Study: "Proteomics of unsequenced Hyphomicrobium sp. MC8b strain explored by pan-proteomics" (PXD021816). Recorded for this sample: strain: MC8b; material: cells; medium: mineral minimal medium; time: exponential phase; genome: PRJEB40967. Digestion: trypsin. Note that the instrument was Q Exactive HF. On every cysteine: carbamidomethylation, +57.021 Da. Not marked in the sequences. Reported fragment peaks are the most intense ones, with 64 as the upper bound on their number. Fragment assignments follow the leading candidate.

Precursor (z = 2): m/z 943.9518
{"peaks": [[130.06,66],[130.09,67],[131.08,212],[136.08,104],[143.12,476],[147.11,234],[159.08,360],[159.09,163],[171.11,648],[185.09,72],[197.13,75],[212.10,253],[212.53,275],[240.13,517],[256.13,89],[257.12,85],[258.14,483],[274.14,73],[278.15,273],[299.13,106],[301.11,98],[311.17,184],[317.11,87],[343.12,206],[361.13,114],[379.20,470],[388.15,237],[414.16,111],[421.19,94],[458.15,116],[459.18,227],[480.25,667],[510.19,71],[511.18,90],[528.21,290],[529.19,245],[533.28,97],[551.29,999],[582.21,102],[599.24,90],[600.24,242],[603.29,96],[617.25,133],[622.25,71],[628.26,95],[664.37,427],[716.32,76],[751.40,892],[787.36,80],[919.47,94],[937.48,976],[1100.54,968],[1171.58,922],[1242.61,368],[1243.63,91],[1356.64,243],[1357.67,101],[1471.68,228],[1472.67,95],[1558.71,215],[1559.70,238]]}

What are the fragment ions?
147.11: y1, 278.15: y2, 379.20: y3, 480.25: y4, 551.29: y5, 664.37: y6, 751.40: y7, 937.48: y8, 1100.54: y9, 1171.58: y10, 1242.61: y11, 1471.68: y13, 1558.71: y14, 171.11: b2, 258.14: b3, 716.32: b8, 787.36: b9, 130.09: y1-17, 533.28: y5-18, 919.47: y8-18, 240.13: b3-18, 311.17: b4-18, 628.26: b7-17, 143.12: a2, 131.08: internal AS-28, 159.08: internal AS, 256.13: internal ATT-18, 257.12: internal NAA, 274.14: internal ATT, 301.11: internal DNA, 317.11: internal SDN, 361.13: internal SASD, 388.15: internal ASDN, 421.19: internal AYW, 136.08: imm(Y), 159.09: imm(W)

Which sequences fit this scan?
{"VASASDNAAYWSIATTMK": "99%"}

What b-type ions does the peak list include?
b2, b3, b8 and b9.

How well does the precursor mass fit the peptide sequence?
The computed m/z is 943.9513; the error is therefore +0.5 ppm.